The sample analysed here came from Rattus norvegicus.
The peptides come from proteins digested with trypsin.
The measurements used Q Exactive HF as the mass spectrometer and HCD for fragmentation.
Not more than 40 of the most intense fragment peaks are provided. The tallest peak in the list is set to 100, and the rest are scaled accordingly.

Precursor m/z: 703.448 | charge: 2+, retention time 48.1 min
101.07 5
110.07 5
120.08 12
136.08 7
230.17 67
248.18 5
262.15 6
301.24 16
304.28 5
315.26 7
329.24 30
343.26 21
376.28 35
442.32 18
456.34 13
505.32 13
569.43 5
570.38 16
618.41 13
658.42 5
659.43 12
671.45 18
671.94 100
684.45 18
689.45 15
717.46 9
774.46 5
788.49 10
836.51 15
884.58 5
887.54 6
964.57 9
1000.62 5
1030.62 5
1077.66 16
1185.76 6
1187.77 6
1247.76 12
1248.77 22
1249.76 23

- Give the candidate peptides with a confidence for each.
  [TMT6plex]-VLQFALEK[TMT6plex]
P(correct): 99%

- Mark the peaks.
  y1 376.28, y2 505.32, y3 618.41, y4 689.45, y5 836.51, y6 964.57, y7 1077.66, b1 329.24, b2 442.32, b3 570.38, b4 717.46, b5 788.49, b7 1030.62, a1 301.24, Q immonium 101.07, F immonium 120.08, tag ion 230.17

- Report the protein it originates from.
  RNA helicase (Rig1, A0A8I6GKW7), residues 170 to 177; it is shared, with other genes numbering 1.

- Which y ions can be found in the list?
  y1, y2, y3, y4, y5, y6 and y7.

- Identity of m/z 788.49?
  The annotation at m/z 788.49 is b5, which stands for the first 5 residues (VLQFA), charge 1+.